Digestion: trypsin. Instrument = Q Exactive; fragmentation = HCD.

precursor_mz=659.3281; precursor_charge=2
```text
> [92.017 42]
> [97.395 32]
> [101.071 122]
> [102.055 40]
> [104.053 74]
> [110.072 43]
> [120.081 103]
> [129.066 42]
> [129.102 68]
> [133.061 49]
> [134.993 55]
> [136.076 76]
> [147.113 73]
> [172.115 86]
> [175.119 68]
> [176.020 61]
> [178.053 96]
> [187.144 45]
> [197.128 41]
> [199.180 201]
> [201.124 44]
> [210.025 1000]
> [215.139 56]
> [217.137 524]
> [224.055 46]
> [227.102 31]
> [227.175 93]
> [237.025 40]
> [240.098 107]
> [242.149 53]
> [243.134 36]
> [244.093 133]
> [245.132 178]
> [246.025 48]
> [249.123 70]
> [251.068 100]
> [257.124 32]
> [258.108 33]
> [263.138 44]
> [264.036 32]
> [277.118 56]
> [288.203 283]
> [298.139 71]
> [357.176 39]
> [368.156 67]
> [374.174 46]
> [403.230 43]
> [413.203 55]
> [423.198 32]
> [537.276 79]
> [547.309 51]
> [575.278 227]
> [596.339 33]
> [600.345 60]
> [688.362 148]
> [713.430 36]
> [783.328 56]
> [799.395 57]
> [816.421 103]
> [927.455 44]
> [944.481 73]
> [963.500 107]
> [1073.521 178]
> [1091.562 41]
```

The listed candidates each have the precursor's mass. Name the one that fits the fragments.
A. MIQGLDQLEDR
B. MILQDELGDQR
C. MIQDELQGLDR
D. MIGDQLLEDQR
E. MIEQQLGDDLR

E. Matched b and y ions per candidate: 3 for A, 3 for B, 4 for C, 3 for D and 10 for E.

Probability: 99%
What each peak is:
Q immonium	101.071
E immonium	102.055
M immonium	104.053
y1+	175.119
a2+	217.137
b2+	245.132
y2+	288.203
b3+	374.174
y3+	403.230
y5+	575.278
y6+	688.362
y7-NH3+	799.395
y7+	816.421
y8-NH3+	927.455
y8+	944.481
y9+	1073.521